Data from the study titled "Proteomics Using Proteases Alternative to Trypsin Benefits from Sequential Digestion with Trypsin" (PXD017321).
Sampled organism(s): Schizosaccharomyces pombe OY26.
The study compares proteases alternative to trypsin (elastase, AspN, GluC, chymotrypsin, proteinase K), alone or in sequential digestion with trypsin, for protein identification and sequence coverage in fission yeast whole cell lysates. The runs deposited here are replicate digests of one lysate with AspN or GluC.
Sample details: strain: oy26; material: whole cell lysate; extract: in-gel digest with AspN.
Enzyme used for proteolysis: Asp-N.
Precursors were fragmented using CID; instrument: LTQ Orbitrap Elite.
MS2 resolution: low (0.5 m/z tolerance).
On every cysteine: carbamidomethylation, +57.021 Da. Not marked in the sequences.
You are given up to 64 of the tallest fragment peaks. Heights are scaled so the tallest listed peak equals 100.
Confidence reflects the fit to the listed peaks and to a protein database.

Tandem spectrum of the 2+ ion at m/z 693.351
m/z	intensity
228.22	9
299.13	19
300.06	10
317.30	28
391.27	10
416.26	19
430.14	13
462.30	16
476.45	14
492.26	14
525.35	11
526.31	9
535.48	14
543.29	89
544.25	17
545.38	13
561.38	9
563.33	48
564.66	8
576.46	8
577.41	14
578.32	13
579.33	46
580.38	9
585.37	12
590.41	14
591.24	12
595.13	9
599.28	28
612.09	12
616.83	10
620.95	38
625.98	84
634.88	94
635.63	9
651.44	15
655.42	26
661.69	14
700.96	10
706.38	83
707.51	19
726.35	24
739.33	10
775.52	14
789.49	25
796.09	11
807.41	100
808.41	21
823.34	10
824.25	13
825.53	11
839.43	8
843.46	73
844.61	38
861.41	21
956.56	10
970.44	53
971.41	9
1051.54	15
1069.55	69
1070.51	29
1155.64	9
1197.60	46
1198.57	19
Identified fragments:
y3+	317.30
y4+	416.26
y5+	579.33
y7+	843.46
y8+	956.56
y10+	1155.64
b4+	430.14
b5+	543.29
b6+	706.38
b7+	807.41
b8+	970.44
b9+	1069.55
b9++	535.48
b10+	1197.60
b11++	634.88
y3-H2O+	299.13
y5-H2O+	561.38
b5-H2O+	525.35
b7-H2O+	789.49
b9-H2O+	1051.54
b5+ 13C	544.25
y5+ 13C	580.38
b6+ 13C	707.51
b7+ 13C	808.41
y7+ 13C	844.61
b8+ 13C	971.41
b9+ 13C	1070.51
b10+ 13C	1198.57
Best candidate: DDKALYTYVQAV, 99%
Elemental formula: C63H96N14O21
Intensity explained: 62%
Backbone bonds with an ion: 9 of 11
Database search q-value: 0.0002
Order not shown by the fragments: K3-A4